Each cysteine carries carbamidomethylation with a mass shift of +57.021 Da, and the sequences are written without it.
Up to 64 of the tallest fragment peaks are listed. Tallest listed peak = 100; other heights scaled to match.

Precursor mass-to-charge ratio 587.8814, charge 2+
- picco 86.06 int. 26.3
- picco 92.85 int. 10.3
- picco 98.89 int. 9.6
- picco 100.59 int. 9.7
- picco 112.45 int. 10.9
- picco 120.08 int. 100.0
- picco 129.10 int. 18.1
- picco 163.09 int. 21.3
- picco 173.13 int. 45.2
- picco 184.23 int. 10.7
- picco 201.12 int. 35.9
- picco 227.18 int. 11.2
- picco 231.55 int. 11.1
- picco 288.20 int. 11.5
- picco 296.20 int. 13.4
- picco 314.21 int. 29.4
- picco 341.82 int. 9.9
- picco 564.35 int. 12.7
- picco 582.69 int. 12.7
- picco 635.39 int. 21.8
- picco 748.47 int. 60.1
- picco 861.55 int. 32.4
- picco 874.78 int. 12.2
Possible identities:
1) SLLLLAYLIR	99%
Mods: none
Chemical formula: C57H99N13O13
Calculated mass: 1173.7485 Da
Mass error: -0.2 ppm
Backbone bonds with an ion: 6 of 9
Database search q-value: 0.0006
Measured neutral mass: 1173.748 Da
Identified fragments: 288.20 -> y2+ +IR, 564.35 -> y4+ +YL, 635.39 -> y5+ +A, 748.47 -> y6+ +L, 861.55 -> y7+ +L, 201.12 -> b2+ +SL, 314.21 -> b3+ +L, 296.20 -> b3-H2O+, 173.13 -> a2+, 227.18 -> internal-LL

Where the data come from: The origin of the sample is Rattus norvegicus. Proteins were subjected to digestion with trypsin. Mass spectrometer: Q Exactive.